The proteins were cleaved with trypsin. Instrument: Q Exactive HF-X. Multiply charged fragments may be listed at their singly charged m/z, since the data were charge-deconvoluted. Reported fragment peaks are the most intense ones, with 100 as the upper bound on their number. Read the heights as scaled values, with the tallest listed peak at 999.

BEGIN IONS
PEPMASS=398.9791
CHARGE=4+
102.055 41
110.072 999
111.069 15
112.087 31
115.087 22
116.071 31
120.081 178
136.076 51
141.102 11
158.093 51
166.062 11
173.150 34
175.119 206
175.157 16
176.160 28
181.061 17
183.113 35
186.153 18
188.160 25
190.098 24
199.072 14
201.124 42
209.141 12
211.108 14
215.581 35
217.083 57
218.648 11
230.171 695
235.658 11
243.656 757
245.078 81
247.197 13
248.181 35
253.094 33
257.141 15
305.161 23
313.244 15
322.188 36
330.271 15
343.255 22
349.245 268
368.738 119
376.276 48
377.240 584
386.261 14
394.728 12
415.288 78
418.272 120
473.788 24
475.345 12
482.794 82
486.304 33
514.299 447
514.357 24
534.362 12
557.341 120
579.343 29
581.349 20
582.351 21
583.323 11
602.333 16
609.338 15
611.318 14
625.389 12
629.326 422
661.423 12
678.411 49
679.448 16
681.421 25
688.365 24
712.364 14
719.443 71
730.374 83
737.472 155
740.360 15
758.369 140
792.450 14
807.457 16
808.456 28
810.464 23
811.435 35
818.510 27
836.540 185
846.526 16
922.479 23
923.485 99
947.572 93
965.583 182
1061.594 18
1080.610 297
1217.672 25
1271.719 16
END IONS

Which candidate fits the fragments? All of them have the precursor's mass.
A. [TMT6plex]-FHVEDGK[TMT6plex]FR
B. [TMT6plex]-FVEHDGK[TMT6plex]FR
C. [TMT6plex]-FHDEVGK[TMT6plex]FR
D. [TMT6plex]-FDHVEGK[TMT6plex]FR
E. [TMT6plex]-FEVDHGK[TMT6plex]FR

Selected: C, [TMT6plex]-FHDEVGK[TMT6plex]FR. Ion matches (b and y): 7 for A, 6 for B, 11 for C, 8 for D and 6 for E.

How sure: 99%
Fragment assignments:
102.06 imm(E)
110.07 imm(H)
112.09 imm(R-NH3)
120.08 imm(F)
158.09 y1-NH3
175.12 y1
217.08 int DE-CO
230.17 cleaved tag
245.08 int DE
253.09 int HD
305.16 y2-NH3
322.19 y2
349.25 a1
368.74 y4^2+
377.24 b1
394.73 precursor-NH3^4+
415.29 int GK[TMT6plex]
418.27 y5^2+
473.79 y6-H2O^2+
482.79 y6^2+
486.30 a2
514.30 b2
514.36 int VGK[TMT6plex]
611.32 b3-H2O
629.33 b3
661.42 int VGK[TMT6plex]F
679.45 y3
719.44 y4-NH3
730.37 a4
740.36 b4-H2O
758.37 b4
818.51 y5-NH3
1061.59 y7-H2O
1271.72 b7